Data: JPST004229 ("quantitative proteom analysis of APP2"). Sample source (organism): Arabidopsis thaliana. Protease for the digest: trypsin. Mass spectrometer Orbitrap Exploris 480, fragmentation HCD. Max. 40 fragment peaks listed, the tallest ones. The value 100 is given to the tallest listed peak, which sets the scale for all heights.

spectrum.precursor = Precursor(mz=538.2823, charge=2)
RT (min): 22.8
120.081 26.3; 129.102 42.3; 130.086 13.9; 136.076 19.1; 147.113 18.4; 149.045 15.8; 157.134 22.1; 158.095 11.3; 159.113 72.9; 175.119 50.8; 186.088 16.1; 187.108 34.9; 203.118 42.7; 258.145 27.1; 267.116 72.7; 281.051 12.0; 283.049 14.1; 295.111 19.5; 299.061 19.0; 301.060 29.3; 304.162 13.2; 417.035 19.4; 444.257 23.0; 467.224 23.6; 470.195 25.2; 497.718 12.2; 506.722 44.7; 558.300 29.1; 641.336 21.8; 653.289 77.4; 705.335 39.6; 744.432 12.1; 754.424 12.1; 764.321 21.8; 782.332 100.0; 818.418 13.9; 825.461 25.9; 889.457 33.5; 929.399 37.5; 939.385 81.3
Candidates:
1) SVAIM[Oxidation]NPATR (confidence 99%)
Elemental formula: C44H78N14O15S
Theoretical neutral mass: 1074.5492 Da
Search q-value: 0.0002
Precursor neutral mass: 1074.550 Da
Residues whose order the peaks leave open: S1-V2, P7-T9
Annotated peaks:
- y1, 175.119
- y4, 444.257
- y5, 558.300
- y6, 705.335
- y7, 818.418
- y8, 889.457
- b2, 187.108
- b3, 258.145
- y1-NH3, 158.095
- y6-CH4SO, 641.336
- y7-CH4SO, 754.424
- y8-CH4SO, 825.461
- a2, 159.113
Probable co-eluting peptide: M[Oxidation]FEDAYER/2 at m/z 538.72, with b2 295.111, y2 304.162, y3 467.224, y5 653.289, y6 782.332, y7 929.399